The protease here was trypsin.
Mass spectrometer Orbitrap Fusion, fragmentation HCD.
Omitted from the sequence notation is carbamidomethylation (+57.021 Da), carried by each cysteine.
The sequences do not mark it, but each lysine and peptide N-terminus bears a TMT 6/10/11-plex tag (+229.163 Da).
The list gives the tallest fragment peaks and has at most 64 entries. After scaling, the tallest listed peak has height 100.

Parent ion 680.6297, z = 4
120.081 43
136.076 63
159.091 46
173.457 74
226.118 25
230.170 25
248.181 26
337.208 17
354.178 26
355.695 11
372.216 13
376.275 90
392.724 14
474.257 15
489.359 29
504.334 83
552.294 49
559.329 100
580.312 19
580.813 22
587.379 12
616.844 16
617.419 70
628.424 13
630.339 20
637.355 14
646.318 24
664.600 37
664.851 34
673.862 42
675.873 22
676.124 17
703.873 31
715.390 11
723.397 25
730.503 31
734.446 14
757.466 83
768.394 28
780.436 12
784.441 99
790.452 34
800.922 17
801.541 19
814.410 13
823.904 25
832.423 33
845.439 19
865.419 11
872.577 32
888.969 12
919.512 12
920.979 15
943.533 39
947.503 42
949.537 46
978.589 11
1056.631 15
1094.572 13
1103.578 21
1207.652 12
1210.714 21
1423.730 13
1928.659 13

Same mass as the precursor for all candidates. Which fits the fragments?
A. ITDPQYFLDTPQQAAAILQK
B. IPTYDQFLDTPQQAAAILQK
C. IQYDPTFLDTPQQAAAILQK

A (ITDPQYFLDTPQQAAAILQK). The b and y ion matches total 12 for A, 10 for B and 10 for C.

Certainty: strong
Annotation:
  120.081 immonium F
  136.076 immonium Y
  230.170 tag ion
  354.178 int PQQ
  376.275 y(1)
  504.334 y(2)
  559.329 b(3)
  617.419 y(3)
  676.124 prec-18(4+)
  730.503 y(4)
  784.441 b(5)
  801.541 y(5)
  872.577 y(6)
  919.512 a(6)
  947.503 b(6)
  1094.572 b(7)
  1207.652 b(8)
  1423.730 b(10)